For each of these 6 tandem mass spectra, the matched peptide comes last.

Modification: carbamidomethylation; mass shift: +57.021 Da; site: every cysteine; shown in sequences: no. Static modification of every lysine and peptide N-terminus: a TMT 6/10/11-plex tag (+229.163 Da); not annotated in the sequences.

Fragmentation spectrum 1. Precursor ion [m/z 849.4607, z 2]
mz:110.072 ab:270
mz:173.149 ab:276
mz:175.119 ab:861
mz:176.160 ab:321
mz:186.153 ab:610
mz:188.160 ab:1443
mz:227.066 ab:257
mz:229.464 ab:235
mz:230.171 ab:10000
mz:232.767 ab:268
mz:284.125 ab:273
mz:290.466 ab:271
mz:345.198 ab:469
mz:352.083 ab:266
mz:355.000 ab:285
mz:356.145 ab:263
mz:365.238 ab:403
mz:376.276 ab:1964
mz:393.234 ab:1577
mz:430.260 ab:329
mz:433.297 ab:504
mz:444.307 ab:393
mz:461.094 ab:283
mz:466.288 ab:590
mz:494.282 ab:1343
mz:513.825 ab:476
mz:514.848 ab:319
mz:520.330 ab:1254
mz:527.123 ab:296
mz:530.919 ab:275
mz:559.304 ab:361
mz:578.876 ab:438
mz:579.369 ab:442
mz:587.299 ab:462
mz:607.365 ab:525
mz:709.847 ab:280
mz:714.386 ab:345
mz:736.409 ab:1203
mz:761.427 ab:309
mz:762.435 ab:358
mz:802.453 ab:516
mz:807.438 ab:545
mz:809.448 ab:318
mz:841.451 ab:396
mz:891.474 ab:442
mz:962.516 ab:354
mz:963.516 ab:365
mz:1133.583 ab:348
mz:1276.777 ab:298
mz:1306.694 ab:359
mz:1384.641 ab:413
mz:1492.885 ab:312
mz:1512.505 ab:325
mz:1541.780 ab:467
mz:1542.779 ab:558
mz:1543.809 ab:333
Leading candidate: YTIEAENQSGK
Match confidence: very high
Modified residues: only the fixed ones; Matched intensity: 57%; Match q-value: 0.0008; Protein: Titin (Ttn, A2ASS6)
Assignments: 376.276 y1 | 433.297 y2 | 520.330 y3 | 762.435 y5 | 891.474 y6 | 962.516 y7 | 393.234 b1 | 494.282 b2 | 607.365 b3 | 736.409 b4 | 365.238 a1 | 466.288 a2 | 579.369 a3 | 230.171 tag ion | 963.516 y7 iso1

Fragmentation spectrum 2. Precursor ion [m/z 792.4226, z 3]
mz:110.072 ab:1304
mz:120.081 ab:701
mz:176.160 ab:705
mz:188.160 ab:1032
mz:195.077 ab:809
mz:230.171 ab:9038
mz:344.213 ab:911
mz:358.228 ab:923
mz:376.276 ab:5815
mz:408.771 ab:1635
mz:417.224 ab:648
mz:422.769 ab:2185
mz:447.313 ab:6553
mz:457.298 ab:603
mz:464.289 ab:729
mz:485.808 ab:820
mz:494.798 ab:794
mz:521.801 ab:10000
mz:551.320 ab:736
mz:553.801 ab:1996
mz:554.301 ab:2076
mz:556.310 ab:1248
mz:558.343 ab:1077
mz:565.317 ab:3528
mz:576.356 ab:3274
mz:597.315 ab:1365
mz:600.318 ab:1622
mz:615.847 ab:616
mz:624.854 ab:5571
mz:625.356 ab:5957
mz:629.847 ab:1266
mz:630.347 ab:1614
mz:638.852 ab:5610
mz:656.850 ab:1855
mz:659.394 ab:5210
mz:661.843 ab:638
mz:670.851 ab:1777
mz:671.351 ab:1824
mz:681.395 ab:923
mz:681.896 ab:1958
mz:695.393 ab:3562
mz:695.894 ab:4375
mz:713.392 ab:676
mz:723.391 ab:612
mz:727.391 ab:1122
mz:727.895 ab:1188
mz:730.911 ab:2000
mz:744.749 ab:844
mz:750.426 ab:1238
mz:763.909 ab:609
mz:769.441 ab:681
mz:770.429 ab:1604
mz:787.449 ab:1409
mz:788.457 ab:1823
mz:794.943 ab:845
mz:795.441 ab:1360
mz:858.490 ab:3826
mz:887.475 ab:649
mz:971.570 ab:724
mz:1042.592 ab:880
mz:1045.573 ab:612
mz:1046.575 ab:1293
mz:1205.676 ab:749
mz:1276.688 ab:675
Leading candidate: QKEM(+15.99)DSFLAQM(+15.99)EAK
Match confidence: very high
Modified residues: oxidation on M4 and oxidation on M11; Matched intensity: 43%; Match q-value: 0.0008; Protein: DnaJ homolog subfamily C member 9 (Dnajc9, Q91WN1)
Assignments: 376.276 y1 | 447.313 y2 | 576.356 y3 | 723.391 y4 | 358.228 b1 | 422.769 b3^2+ | 553.801 b5^2+ | 597.315 b6^2+ | 670.851 b7^2+ | 727.391 b8^2+ | 558.343 y3-H2O | 659.394 y4-CH4SO | 787.449 y5-CH4SO | 417.224 y5-H2O^2+ | 858.490 y6-CH4SO | 971.570 y7-CH4SO | 1205.676 y9-CH4SO | 1042.592 b5-CH4SO | 1276.688 b7-CH4SO | 661.843 b7-H2O^2+ | 120.081 immonium F | 230.171 tag ion | 554.301 b5^2+ iso1 | 671.351 b7^2+ iso1 | 727.895 b8^2+ iso1

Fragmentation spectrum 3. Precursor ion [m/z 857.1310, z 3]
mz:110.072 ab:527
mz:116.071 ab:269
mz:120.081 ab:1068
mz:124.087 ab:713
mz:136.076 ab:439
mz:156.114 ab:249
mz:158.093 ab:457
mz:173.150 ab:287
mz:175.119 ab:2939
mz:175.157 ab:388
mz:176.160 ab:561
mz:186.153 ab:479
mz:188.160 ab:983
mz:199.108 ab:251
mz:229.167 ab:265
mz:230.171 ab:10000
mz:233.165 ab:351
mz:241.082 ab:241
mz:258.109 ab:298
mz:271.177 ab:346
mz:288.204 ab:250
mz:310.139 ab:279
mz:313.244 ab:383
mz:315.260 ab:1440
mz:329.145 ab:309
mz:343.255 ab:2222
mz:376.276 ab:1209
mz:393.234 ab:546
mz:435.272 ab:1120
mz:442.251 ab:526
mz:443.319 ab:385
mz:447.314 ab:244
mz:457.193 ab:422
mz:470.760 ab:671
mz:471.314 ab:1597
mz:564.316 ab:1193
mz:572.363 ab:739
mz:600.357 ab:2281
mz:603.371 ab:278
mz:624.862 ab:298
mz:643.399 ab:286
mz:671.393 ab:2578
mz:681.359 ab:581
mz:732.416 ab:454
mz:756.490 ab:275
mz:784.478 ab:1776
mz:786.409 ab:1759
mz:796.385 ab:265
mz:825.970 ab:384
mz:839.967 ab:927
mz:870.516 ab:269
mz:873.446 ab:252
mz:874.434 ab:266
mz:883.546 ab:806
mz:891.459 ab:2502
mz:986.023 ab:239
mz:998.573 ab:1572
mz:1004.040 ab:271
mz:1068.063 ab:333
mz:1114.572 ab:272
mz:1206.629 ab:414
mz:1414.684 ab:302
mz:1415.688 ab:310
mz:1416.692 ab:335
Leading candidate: LQEALVDCYKPTEEFIR
Match confidence: very high
Modified residues: only the fixed ones; Matched intensity: 76%; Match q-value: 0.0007; Protein: Protein phosphatase 1 regulatory subunit 14C (Ppp1r14c, Q8R4S0)
Assignments: 175.119 y1 | 288.204 y2 | 435.272 y3 | 564.316 y4 | 891.459 y7 | 624.862 y8^2+ | 786.409 y10^2+ | 343.255 b1 | 471.314 b2 | 600.357 b3 | 671.393 b4 | 784.478 b5 | 883.546 b6 | 998.573 b7 | 839.967 b10^2+ | 1068.063 b14^2+ | 158.093 y1-NH3 | 271.177 y2-NH3 | 873.446 y7-H2O | 874.434 y7-NH3 | 315.260 a1 | 443.319 a2 | 572.363 a3 | 643.399 a4 | 199.108 internal-PT | 258.109 internal-QE | 329.145 internal-QEA | 457.193 internal-PTEE | 681.359 internal-CYK | 796.385 internal-DCYK | 120.081 immonium F | 136.076 immonium Y | 230.171 tag ion

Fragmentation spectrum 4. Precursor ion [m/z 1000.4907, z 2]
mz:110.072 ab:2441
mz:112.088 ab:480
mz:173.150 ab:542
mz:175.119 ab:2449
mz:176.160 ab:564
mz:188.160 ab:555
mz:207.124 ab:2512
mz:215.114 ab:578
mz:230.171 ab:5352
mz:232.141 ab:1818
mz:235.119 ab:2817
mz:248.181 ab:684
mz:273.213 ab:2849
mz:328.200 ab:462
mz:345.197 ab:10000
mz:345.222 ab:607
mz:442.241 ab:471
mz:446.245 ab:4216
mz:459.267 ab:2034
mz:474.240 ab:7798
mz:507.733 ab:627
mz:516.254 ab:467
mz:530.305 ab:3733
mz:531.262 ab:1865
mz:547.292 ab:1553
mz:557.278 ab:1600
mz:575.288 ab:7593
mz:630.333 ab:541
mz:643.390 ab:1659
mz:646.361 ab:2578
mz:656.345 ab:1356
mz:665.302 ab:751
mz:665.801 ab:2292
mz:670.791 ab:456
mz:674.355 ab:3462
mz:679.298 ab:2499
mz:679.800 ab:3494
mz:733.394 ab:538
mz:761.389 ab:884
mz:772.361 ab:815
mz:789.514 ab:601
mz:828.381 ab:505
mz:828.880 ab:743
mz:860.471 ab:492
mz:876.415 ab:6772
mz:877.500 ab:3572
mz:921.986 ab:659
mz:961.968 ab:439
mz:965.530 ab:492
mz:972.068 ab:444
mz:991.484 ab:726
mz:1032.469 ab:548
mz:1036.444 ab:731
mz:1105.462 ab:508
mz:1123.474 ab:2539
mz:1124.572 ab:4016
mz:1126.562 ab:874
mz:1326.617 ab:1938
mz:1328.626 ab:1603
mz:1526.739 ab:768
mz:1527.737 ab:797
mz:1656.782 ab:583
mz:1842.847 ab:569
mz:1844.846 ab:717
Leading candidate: DETVSDCSPHIANIGR
Match confidence: very high
Modified residues: only the fixed ones; Matched intensity: 83%; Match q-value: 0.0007; Protein: F-actin-capping protein subunit beta (Capzb, P47757)
Assignments: 175.119 y1 | 232.141 y2 | 345.222 y3 | 459.267 y4 | 530.305 y5 | 643.390 y6 | 877.500 y8 | 1124.572 y10 | 1326.617 y12 | 1526.739 y14 | 345.197 b1 | 474.240 b2 | 575.288 b3 | 674.355 b4 | 761.389 b5 | 876.415 b6 | 1036.444 b7 | 1123.474 b8 | 679.298 b10^2+ | 828.381 b13^2+ | 215.114 y2-NH3 | 328.200 y3-NH3 | 442.241 y4-NH3 | 860.471 y8-NH3 | 557.278 b3-H2O | 656.345 b4-H2O | 1105.462 b8-H2O | 446.245 a2 | 547.292 a3 | 646.361 a4 | 733.394 a5 | 991.484 p-H2O^2+ | 207.124 internal-PH-CO | 235.119 internal-PH | 110.072 immonium H | 112.088 immonium R-NH3 | 230.171 tag ion | 679.800 b10^2+ iso1 | 828.880 b13^2+ iso1 | 1527.737 y14 iso1

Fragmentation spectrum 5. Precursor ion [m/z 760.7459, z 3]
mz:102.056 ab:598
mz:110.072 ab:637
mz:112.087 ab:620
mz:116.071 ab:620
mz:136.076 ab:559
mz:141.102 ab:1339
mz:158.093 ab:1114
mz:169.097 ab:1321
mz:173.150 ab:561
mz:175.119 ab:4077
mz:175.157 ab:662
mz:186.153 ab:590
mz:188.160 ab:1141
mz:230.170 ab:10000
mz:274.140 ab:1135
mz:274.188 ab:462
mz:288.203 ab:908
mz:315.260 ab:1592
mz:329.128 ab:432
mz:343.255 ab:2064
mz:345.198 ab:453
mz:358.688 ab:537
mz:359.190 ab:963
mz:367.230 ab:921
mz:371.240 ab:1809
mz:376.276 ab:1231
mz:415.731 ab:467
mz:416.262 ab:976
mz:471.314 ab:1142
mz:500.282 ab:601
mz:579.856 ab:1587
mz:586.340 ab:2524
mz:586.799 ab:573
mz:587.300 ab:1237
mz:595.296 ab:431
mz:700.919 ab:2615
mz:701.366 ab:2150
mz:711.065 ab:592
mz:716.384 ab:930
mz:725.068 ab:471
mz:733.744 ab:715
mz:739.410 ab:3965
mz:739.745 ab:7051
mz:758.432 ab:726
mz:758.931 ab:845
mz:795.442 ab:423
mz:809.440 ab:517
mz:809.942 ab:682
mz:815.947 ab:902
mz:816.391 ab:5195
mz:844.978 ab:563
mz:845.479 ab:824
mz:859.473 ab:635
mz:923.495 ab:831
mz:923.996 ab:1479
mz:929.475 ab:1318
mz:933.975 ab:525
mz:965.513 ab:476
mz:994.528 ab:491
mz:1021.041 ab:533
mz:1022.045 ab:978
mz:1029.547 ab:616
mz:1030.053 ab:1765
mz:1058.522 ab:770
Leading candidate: LQDDDIETTKVEM(+15.99)LR
Match confidence: very high
Modified residues: oxidation on M13; Matched intensity: 60%; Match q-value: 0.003; Protein: Nuclear pore complex protein Nup85 (Nup85, Q8R480)
Assignments: 175.119 y1 | 288.203 y2 | 343.255 b1 | 471.314 b2 | 586.340 b3 | 701.366 b4 | 816.391 b5 | 929.475 b6 | 1058.522 b7 | 809.440 b10^2+ | 923.495 b12^2+ | 158.093 y1-NH3 | 371.240 y3-CH4SO | 500.282 y4-CH4SO | 315.260 a1 | 739.410 p-CH4SO^3+ | 102.056 immonium E | 112.087 immonium R-NH3 | 230.170 tag ion | 739.745 p-CH4SO^3+ iso1 | 809.942 b10^2+ iso1 | 923.996 b12^2+ iso1

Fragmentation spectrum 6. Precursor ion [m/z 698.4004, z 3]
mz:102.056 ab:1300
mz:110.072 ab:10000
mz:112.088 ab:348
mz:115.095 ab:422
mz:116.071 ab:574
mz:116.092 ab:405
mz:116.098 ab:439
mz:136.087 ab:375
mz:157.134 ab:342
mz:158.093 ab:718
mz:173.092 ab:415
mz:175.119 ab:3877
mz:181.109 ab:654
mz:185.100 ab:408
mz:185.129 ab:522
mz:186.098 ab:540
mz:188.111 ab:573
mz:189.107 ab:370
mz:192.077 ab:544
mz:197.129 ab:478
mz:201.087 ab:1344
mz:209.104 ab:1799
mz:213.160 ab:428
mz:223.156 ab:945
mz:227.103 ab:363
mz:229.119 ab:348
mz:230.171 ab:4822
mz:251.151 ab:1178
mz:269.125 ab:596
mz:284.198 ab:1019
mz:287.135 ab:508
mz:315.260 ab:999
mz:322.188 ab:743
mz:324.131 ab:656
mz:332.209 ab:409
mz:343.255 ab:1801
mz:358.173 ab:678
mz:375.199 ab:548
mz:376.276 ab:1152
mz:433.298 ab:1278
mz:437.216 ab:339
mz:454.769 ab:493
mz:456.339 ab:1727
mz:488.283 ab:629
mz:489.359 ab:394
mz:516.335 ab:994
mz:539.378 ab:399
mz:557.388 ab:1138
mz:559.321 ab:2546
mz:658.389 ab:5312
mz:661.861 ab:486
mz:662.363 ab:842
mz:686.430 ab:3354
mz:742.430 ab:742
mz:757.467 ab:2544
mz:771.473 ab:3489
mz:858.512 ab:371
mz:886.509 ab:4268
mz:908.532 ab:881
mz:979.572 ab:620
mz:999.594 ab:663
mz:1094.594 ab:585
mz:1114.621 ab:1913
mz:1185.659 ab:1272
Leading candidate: ILTEAEIDAHLVALAER
Match confidence: very high
Modified residues: only the fixed ones; Matched intensity: 85%; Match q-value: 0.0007; Protein: Proteasome subunit alpha type-6 (Psma6, Q9QUM9)
Assignments: 175.119 y1 | 375.199 y3 | 488.283 y4 | 559.321 y5 | 658.389 y6 | 771.473 y7 | 908.532 y8 | 454.769 y8^2+ | 979.572 y9 | 1094.594 y10 | 343.255 b1 | 456.339 b2 | 557.388 b3 | 686.430 b4 | 757.467 b5 | 886.509 b6 | 999.594 b7 | 1114.621 b8 | 1185.659 b9 | 661.861 b10^2+ | 158.093 y1-NH3 | 287.135 y2-NH3 | 358.173 y3-NH3 | 539.378 b3-H2O | 315.260 a1 | 858.512 a6 | 157.134 internal-AL-CO | 173.092 internal-EA-CO | 181.109 internal-AH-CO | 185.129 internal-AL | 201.087 internal-EA | 209.104 internal-AH | 213.160 internal-LV | 223.156 internal-HL-CO | 229.119 internal-ID | 251.151 internal-HL | 284.198 internal-LVA | 322.188 internal-AHL | 324.131 internal-DAH | 437.216 internal-IDAH | 102.056 immonium E | 110.072 immonium H | 112.088 immonium R-NH3 | 230.171 tag ion

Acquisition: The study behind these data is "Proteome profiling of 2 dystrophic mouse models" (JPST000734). Species sampled: Mus musculus. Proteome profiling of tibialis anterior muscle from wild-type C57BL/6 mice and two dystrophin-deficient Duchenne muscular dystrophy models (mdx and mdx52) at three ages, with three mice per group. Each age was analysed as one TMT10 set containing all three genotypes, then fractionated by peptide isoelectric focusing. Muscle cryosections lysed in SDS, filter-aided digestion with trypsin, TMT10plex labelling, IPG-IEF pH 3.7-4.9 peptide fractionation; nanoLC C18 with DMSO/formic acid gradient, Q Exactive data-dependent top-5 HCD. Protease used: trypsin. Mass spectrometer: Q Exactive. Fragmentation method: HCD.